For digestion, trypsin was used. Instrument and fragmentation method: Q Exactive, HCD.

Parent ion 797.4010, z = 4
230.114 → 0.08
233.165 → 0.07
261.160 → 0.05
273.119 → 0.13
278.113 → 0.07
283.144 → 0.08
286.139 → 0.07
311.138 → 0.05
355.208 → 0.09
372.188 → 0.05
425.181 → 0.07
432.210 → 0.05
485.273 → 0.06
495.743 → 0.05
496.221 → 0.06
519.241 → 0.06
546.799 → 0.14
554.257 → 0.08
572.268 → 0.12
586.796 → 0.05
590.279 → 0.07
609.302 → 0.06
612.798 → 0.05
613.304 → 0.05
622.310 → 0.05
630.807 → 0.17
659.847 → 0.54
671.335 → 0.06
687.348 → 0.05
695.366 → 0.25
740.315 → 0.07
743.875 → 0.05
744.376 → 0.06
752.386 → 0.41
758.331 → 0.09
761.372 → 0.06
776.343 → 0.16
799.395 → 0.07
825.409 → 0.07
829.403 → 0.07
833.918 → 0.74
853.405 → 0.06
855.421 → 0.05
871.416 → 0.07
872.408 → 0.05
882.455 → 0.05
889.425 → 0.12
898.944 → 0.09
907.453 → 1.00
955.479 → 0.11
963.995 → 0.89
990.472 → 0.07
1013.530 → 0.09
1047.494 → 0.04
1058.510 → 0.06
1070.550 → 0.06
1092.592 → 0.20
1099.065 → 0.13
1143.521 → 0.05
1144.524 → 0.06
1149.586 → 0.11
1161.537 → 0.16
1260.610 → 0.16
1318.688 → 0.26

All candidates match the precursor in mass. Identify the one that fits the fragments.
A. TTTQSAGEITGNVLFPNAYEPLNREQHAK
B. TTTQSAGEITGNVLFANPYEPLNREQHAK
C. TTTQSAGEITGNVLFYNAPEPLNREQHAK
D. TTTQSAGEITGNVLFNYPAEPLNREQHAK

It's C: TTTQSAGEITGNVLFYNAPEPLNREQHAK.

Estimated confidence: 99%
Peak identities: int(TQ) at 230.114; int(LF-CO) at 233.165; int(LF) at 261.160; int(TGN) at 273.119; int(YN) at 278.113; int(FY-CO) at 283.144; b3-H2O at 286.139; int(FY) at 311.138; y3 at 355.208; int(TGNV) at 372.188; int(FYN) at 425.181; b4 at 432.210; int(FYNA) at 496.221; b5 at 519.241; y9²⁺ at 546.799; b6-H2O at 572.268; b6 at 590.279; y11²⁺ at 659.847; y12²⁺ at 695.366; y13-NH3²⁺ at 743.875; y13-NH3²⁺ M+1 at 744.376; y13²⁺ at 752.386; b8-H2O at 758.331; b8 at 776.343; y14-NH3²⁺ at 825.409; y14²⁺ at 833.918; b9-H2O at 871.416; b9-NH3 at 872.408; y7 at 882.455; b9 at 889.425; y15-NH3²⁺ at 898.944; y15²⁺ at 907.453; y16-NH3²⁺ at 955.479; y16²⁺ at 963.995; b10 at 990.472; y17²⁺ at 1013.530; b11 at 1047.494; y18²⁺ at 1070.550; y9 at 1092.592; y19²⁺ at 1099.065; b12-H2O at 1143.521; b12-H2O M+1 at 1144.524; y20²⁺ at 1149.586; b12 at 1161.537; b13 at 1260.610; y11 at 1318.688